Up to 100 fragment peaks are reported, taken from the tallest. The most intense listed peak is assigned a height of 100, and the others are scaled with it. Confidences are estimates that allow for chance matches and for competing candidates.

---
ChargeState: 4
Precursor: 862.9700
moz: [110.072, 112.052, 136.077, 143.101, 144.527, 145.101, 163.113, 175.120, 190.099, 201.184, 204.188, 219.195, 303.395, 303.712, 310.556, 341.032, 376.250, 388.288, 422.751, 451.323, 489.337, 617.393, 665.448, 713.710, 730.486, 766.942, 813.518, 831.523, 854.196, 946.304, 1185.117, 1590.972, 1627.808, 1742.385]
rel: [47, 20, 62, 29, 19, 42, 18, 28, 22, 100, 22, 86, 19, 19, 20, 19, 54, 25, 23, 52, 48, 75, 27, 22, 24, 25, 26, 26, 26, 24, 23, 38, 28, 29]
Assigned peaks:
136.077 → Imm-Y
376.250 → b_1
451.323 → y_1
489.337 → b_2
617.393 → b_3
665.448 → y_3
730.486 → b_4
813.518 → b_5-H2O
831.523 → b_5
Possible sequences:
* [iTRAQ8plex]-AIQLTYNPDESSK[iTRAQ8plex]PNM[Oxidation]IDAATLK[iTRAQ8plex], 85%
PTMs: an iTRAQ 8-plex tag on the N-terminus, an iTRAQ 8-plex tag on K13, oxidation on M16 and an iTRAQ 8-plex tag on K23 | Elemental formula: C130[13C]21H250N37[15N]3O48S | Calculated mass: 3447.8687 Da | Error: -5.2 ppm | Source protein: Fibrinogen gamma chain (FGG, P02679) | Residues: 89-111 | Observed mass: 3447.851 Da | Order not shown by the fragments: Y6-A20, T21-L22

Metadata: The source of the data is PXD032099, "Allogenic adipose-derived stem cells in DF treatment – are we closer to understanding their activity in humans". organism=Homo sapiens. Sample details: material: wound scraping; clinical group: neuropathic diabetic foot ulcer. Peptides were generated by digestion with trypsin. MS used: Q Exactive. The software merged each recognised isotope cluster into one peak at charge 1.